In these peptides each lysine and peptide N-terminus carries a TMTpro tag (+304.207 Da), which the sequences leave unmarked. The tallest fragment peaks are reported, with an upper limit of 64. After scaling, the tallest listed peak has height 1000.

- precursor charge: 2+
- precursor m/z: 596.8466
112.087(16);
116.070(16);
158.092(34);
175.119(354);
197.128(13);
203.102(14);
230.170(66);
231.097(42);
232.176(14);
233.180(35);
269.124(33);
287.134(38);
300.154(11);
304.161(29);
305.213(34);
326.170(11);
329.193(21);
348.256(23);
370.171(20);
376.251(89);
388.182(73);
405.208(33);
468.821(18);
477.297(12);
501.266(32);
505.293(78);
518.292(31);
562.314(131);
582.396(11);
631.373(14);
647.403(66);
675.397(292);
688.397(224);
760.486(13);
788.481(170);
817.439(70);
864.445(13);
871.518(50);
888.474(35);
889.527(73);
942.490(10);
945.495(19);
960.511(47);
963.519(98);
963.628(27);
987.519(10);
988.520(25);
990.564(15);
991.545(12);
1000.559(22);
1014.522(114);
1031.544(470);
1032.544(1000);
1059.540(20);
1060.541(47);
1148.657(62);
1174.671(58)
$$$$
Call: AEGILTER (99%)
Modified residues: only the fixed ones; Molecular formula: C45[13C]7H90N12[15N]2O17; Monoisotopic mass: 1191.6784 Da; Error: +0.2 ppm; Bonds covered: 7 of 7; Protein match: Titin (Ttn, A2ASS6); Protein positions: 26933-26940; Organism: Mus musculus; Measured neutral mass: 1191.679 Da
Peak annotations:
175.119 → y1
675.397 → b4
688.397 → y6
788.481 → b5
562.314 → b3
376.251 → b1
505.293 → b2
889.527 → b6
388.182 → y3-NH3
817.439 → y7
647.403 → a4
871.518 → b6-H2O
231.097 → internal-TE
287.134 → y2-NH3
305.213 → intact tag
158.092 → y1-NH3
405.208 → y3
501.266 → y4-NH3
518.292 → y4
304.161 → y2
348.256 → a1
1000.559 → b7-H2O
112.087 → imm R-NH3
203.102 → internal-TE-CO
631.373 → y5
760.486 → a5
477.297 → a2
300.154 → internal-EGI

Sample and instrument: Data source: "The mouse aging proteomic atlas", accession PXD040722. The origin of the sample is Mus musculus. Conditions of this sample: strain: C57BL/6J; genotype: wild type; mixed in run: ages 6, 15, 24 and 30 months. Cleaved with trypsin. The measurements were made on Orbitrap Fusion Lumos.